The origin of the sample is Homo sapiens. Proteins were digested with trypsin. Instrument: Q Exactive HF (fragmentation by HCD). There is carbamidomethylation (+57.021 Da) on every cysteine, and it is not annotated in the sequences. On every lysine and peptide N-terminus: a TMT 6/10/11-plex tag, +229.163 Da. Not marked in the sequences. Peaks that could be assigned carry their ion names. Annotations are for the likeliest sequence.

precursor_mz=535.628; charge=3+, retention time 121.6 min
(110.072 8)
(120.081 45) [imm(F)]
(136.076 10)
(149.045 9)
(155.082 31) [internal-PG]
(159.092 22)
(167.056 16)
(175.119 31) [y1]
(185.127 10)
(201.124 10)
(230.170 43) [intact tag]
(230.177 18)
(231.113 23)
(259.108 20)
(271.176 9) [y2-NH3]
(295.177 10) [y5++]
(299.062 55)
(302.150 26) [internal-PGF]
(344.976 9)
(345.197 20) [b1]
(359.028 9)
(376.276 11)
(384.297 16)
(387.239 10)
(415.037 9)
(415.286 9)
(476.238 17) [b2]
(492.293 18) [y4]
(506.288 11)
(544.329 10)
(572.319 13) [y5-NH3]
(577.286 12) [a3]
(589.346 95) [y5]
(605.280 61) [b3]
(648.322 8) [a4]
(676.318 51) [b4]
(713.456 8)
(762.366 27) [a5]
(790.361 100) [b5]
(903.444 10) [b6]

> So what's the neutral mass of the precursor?
1603.862 Da, the result of (m/z minus 1.00728) times 3.

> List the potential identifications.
{"DMEANLLPGFLR": 0.99}